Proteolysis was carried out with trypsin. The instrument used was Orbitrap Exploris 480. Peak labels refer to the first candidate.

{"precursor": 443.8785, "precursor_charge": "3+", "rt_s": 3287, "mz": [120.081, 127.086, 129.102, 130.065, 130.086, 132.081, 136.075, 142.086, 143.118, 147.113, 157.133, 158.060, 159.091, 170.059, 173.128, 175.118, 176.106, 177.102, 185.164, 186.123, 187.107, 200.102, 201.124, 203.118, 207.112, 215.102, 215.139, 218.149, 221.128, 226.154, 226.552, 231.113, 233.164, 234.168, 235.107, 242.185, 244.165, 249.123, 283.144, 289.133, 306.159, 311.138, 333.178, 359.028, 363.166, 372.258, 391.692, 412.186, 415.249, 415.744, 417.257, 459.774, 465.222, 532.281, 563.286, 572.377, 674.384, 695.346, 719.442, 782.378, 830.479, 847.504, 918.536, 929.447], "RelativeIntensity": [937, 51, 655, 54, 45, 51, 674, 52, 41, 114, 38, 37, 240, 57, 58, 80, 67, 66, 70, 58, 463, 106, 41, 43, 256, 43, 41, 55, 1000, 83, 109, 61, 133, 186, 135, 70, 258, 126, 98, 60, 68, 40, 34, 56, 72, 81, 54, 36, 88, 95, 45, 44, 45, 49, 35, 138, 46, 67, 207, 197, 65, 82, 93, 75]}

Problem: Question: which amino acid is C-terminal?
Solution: Arginine, R.

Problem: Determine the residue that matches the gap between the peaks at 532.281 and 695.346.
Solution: They sit 163.065 apart, and that matches tyrosine (Y) (residue mass 163.063).

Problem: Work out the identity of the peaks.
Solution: y1 = 175.118; y3 = 417.257; y4 = 532.281; y5 = 695.346; y6 = 782.378; y6^2+ = 391.692; y7 = 929.447; y7^2+ = 465.222; b2 = 215.102; a2 = 187.107; imm. F = 120.081; imm. Y = 136.075; imm. W = 159.091

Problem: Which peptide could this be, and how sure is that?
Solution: DVWFSYDNKR
Probability correct: 99%
Also possible: none close

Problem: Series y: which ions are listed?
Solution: y1, y3, y4, y5, y6 and y7.